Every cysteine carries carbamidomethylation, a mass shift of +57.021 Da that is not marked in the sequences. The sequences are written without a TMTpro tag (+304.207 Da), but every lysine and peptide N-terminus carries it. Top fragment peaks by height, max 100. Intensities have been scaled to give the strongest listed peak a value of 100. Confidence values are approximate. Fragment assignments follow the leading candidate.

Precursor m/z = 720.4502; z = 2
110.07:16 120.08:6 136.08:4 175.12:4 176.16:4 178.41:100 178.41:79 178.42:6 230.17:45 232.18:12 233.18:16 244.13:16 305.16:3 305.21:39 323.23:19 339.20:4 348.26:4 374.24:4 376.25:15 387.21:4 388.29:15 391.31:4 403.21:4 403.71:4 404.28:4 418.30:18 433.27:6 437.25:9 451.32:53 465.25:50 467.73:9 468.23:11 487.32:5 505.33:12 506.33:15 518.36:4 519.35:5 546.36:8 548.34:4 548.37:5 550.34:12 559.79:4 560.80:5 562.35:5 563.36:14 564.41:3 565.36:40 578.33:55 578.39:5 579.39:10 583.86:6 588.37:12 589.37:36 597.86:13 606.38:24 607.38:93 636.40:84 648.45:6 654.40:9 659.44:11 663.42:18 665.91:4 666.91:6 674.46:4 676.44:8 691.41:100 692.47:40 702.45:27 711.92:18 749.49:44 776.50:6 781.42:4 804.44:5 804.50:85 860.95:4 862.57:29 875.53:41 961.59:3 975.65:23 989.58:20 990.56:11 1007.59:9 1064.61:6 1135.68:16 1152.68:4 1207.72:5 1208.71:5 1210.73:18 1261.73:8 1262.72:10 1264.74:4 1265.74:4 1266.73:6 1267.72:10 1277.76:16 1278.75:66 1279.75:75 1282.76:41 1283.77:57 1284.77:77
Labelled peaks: 691.41 [b3], 804.50 [b4], 636.40 [y3], 578.33 [b2], 451.32 [y1], 465.25 [b1], 749.49 [y4], 875.53 [b5], 565.36 [y2], 305.21 [tag ion], 862.57 [y5], 975.65 [y6], 989.58 [b6], 663.42 [a3], 550.34 [a2], 437.25 [a1], 776.50 [a4], 548.34 [y2-NH3], 961.59 [a6]
Ranking: {"CLLIANK": "35%", "CLLLANK": "30%", "CLILANK": "30%"}
Measured neutral mass: 1438.886 Da

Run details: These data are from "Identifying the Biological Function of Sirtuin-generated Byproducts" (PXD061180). The sample under study is from Homo sapiens. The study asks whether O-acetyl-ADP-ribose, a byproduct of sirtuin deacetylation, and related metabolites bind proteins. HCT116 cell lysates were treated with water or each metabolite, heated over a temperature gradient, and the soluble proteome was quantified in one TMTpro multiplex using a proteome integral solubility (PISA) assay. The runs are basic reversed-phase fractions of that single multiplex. Proteolysis was carried out with trypsin. The fragmentation method was HCD, and the measurements were made on Orbitrap Fusion Lumos.